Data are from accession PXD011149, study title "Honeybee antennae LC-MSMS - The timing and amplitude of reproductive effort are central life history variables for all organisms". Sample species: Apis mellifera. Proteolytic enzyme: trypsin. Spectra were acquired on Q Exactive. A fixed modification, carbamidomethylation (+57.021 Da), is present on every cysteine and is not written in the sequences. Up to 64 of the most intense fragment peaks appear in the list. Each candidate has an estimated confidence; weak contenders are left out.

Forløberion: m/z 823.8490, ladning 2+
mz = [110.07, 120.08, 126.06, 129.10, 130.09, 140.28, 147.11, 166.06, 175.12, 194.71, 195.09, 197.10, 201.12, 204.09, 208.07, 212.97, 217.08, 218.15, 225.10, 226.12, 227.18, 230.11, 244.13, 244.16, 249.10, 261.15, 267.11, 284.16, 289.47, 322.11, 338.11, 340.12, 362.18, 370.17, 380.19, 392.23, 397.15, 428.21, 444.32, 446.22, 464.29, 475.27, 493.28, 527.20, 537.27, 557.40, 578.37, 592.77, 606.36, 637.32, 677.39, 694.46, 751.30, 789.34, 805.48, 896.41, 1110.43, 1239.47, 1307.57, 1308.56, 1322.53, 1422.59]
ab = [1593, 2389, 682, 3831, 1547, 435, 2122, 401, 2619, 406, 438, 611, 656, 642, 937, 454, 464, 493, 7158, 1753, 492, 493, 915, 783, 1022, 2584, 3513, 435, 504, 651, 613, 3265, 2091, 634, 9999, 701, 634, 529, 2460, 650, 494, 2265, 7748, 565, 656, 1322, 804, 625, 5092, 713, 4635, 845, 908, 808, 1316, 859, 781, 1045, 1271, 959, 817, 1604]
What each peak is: 147.11 (y1 +K), 261.15 (y2 +N), 537.27 (y4 +EF), 1307.57 (y11), 1422.59 (y12 +D), 225.10 (b2 +SH), 340.12 (b3 +D), 397.15 (b4 +G), 751.30 (b7 +PQE), 1110.43 (b10 +TEE), 1239.47 (b11 +E), 129.10 (y1-H2O), 130.09 (y1-NH3), 244.13 (y2-NH3), 322.11 (b3-H2O), 197.10 (a2), 110.07 (imm H), 120.08 (imm F)
Proposed sequence: SHDGPQETEEEFNK 99%
Mods: none; Formula: C68H99N19O29; Calculated monoisotopic mass: 1645.6856 Da; Precursor mass error: -1.3 ppm; Intensity explained: 34%; Bond coverage: 8 of 13; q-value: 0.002